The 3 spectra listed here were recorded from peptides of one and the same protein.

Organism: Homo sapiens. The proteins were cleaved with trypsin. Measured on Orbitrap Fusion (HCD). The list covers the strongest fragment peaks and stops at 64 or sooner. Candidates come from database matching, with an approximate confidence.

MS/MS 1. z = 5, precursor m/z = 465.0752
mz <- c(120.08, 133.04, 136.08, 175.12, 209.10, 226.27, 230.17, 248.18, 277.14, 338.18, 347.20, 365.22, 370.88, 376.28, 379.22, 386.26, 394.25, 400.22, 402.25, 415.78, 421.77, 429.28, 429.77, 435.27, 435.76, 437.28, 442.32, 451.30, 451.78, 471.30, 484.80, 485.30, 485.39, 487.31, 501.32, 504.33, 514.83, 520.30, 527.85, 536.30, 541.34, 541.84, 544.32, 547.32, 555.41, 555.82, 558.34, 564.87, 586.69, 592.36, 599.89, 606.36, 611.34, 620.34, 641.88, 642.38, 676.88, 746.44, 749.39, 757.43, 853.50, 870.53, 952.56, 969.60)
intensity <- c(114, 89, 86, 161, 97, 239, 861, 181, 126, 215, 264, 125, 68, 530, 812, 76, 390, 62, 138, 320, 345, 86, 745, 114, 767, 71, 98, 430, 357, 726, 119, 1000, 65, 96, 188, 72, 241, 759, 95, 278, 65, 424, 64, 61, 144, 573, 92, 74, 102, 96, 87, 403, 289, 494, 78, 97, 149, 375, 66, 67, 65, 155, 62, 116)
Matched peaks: y1 +K(tmt) at 376.28, y2 +C(cam) at 536.30, y4 +PI at 746.44, y5(2+) +R at 451.78, y6(2+) +H at 520.30, y6(3+) at 347.20, y7(2+) +A at 555.82, y7(3+) at 370.88, y8(2+) +E at 620.34, y9(2+) +L at 676.88, b4 at 757.43, b4(2+) at 379.22, b5 +L at 870.53, b5(2+) at 435.76, b6 +V at 969.60, b6(2+) at 485.30, b7(2+) +L at 541.84, b8(2+) +E at 606.36, b9(2+) +A at 641.88, y8-18(2+) at 611.34, b5-17 at 853.50, b6-17 at 952.56, AH internal at 209.10, C(cam) immonium at 133.04, cleaved tag at 230.17, b9(2+)+i at 642.38
Proposed peptide: (tmt)-ERLELVLEAHRPIC(cam)K(tmt) (confident)

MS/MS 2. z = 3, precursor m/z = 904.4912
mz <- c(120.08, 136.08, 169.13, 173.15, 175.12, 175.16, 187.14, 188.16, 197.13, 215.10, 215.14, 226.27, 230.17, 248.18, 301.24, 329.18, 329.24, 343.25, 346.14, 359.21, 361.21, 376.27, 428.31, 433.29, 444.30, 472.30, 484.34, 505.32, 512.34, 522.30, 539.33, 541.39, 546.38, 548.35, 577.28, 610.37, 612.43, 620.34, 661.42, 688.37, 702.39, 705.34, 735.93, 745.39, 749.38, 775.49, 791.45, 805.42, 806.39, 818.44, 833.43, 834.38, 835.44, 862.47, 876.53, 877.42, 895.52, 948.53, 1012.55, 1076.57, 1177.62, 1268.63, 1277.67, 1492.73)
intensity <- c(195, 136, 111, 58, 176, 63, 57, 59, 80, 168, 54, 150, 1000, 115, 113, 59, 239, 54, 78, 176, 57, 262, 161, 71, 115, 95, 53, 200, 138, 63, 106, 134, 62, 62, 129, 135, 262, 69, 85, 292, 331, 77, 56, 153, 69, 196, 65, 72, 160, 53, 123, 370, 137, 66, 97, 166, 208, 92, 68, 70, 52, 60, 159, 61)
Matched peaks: y1 +K(tmt) at 376.27, y2 +E at 505.32, y3 +D at 620.34, y4 +E at 749.38, y5 +L at 862.47, y6(2+) +K(tmt) at 610.37, y10(2+) at 818.44, y13(2+) +FLQ at 1012.55, b1 +(tmt)-E at 359.21, b2 +L at 472.30, b4 +TD at 688.37, b5 +F at 835.44, b6 +L at 948.53, b7 +Q at 1076.57, b11 at 1492.73, F immonium at 120.08, cleaved tag at 230.17
Proposed peptide: (tmt)-ELTDFLQAETDK(tmt)LEDEK(tmt) (confident)

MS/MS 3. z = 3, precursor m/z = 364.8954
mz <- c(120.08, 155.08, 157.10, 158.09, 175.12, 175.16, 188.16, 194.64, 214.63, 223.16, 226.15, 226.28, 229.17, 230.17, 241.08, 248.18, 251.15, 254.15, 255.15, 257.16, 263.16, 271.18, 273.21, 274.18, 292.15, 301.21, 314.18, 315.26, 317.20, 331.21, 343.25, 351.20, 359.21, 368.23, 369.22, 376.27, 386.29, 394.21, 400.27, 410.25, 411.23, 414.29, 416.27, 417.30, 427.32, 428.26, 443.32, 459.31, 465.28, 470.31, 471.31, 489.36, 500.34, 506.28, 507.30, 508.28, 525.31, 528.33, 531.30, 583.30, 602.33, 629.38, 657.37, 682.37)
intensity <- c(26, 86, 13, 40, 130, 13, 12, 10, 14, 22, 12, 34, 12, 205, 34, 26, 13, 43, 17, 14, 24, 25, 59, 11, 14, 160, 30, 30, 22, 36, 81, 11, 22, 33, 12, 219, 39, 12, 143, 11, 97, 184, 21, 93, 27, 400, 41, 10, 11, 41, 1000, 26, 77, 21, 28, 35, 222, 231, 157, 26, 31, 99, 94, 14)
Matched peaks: y1 +R at 175.12, y2 +V at 274.18, y3 +G at 331.21, y4 +P at 428.26, y4(2+) at 214.63, y5 +P at 525.31, y5(2+) at 263.16, b1 +(tmt)-A at 301.21, b2 +L at 414.29, b3 +G at 471.31, y1-17 at 158.09, y2-17 at 257.16, y3-17 at 314.18, y4-18 at 410.25, y4-17 at 411.23, y5-17 at 508.28, a1 at 273.21, a2 at 386.29, a3 at 443.32, GP internal at 155.08, GV internal at 157.10, PGV internal at 254.15, PPGV internal at 351.20, cleaved tag at 230.17
Proposed peptide: (tmt)-ALGPPPGVR (confident)

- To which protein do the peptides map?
  Fos-related antigen 1 (FOSL1, P15407).

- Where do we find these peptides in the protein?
  ALGPPPGVR (85-93), ELTDFLQAETDKLEDEK (128-144), ERLELVLEAHRPICK (159-173).

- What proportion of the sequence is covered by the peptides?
  Of 271 residues, they cover 41 (15%).